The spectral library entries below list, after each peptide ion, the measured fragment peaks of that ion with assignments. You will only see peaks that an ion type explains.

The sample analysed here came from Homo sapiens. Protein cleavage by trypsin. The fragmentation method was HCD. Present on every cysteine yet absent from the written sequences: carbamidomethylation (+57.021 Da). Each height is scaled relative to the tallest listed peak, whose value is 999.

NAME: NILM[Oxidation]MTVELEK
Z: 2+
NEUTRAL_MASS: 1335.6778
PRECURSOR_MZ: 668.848
mass, relative abundance, ion
1109.5603, 36, y9
1045.5607, 115, y9-CH4SO
996.4755, 48, y8
932.4766, 116, y8-CH4SO
930.4470, 69, b8-H2O
849.4395, 164, y7
718.3992, 112, y6
617.3520, 68, y5
518.2836, 120, y4
500.2747, 47, y4-H2O
443.2527, 25, TVEL internal
389.2404, 103, y3
341.2188, 86, b3
330.1665, 49, TVE internal
276.1557, 65, y2
258.1451, 71, y2-H2O
228.1347, 286, b2
200.1398, 999, a2
147.1130, 110, y1
130.0864, 66, y1-NH3
129.1024, 98, y1-H2O
102.0558, 26, E immonium
$$$$
Probability: 98%

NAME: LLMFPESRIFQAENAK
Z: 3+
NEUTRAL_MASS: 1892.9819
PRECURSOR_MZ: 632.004
mass, relative abundance, ion
890.9566, 85, y15^2+
834.4168, 713, y14^2+
769.3970, 468, y13^2+ iso1
768.9005, 332, y13^2+
695.3625, 999, y12^2+
686.8391, 89, y12-NH3^2+
672.8591, 46, b11-H2O^2+
646.8316, 159, y11^2+
582.3107, 252, y10^2+
532.2734, 47, y5
461.2424, 53, y4
358.2158, 93, b3
332.1927, 140, y3
261.1597, 45, IF internal
227.1763, 594, b2
218.1506, 158, y2
201.1234, 221, y2-NH3
200.1403, 67, y2-H2O
199.1809, 808, a2
147.1131, 534, y1
130.0868, 383, y1-NH3
129.1026, 573, y1-H2O
120.0813, 637, F immonium
104.0534, 157, M immonium
102.0556, 44, E immonium
101.0714, 75, Q immonium
$$$$
Probability: 99%

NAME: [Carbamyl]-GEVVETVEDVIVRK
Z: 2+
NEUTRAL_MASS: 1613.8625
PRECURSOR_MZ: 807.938
mass, relative abundance, ion
1385.7991, 26, y12
1286.7299, 348, y11
1269.7233, 24, y11-H2O iso1
1268.7175, 24, y11-H2O
1187.6620, 519, y10
1169.6510, 99, y10-H2O
1058.6196, 454, y9
1040.6055, 27, y9-H2O
957.5718, 238, y8
858.5039, 280, y7
840.4962, 25, y7-H2O
729.4612, 134, y6
640.2924, 28, b6-H2O
614.4340, 160, y5
557.2554, 37, b5
529.8121, 24, y9^2+
515.3655, 81, y4
428.2132, 261, b4
402.2811, 55, y3
330.1660, 42, VET internal
329.1452, 999, b3
328.1864, 35, EVV internal
312.1552, 43, VET-H2O internal
303.2132, 39, y2
301.1504, 273, a3
231.0971, 62, ET internal
230.0769, 448, b2
229.1178, 69, EV internal
213.0867, 25, ET-H2O internal
202.0820, 32, a2
201.1232, 47, TV internal
199.1444, 42, VV internal
171.1493, 39, VV-CO internal
147.1129, 45, y1
129.1019, 33, y1-H2O
$$$$
Probability: 99%